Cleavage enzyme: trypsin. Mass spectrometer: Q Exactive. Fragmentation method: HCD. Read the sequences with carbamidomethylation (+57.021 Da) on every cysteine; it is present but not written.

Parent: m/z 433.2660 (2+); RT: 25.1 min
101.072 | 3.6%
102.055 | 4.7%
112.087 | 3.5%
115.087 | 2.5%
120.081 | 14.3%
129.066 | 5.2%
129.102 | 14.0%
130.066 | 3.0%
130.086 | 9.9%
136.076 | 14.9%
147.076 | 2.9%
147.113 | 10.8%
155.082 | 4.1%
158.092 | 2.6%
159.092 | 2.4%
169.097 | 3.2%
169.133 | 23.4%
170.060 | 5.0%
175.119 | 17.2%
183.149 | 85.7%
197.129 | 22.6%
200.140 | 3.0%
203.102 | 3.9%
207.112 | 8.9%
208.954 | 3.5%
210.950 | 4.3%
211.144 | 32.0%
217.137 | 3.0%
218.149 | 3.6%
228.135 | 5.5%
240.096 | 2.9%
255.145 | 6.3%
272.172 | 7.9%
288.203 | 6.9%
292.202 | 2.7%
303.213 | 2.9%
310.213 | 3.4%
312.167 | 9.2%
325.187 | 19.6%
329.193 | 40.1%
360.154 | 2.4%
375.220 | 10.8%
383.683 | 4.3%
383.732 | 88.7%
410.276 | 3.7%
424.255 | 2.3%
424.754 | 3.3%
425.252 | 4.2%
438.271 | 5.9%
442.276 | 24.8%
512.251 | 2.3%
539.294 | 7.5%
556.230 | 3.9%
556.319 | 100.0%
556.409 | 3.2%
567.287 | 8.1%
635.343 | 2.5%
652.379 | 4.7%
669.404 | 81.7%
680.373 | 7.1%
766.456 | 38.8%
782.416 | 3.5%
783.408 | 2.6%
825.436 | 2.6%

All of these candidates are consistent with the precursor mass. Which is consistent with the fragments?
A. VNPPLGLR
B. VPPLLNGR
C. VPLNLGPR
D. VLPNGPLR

Option C: VPLNLGPR. A count of matched b and y ions gives 4 for A, 5 for B, 11 for C and 8 for D.

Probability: 0.99
Peaks accounted for:
112.087: imm R-NH3
155.082: int(GP)
158.092: y1-NH3+
169.133: a2+
175.119: y1+
183.149: int(PL-CO)
197.129: b2+
200.140: int(LN-CO)
211.144: int(PL)
228.135: int(LN)
255.145: y2-NH3+
272.172: y2+
292.202: b3-H2O+
310.213: b3+
312.167: y3-NH3+
325.187: int(PLN)
329.193: y3+
375.220: y7-NH3++
383.732: y7++
424.255: b4+
424.754: precursor-NH3++
425.252: y4-NH3+
438.271: int(PLNL)
442.276: y4+
539.294: y5-NH3+
556.319: y5+
652.379: y6-NH3+
669.404: y6+
766.456: y7+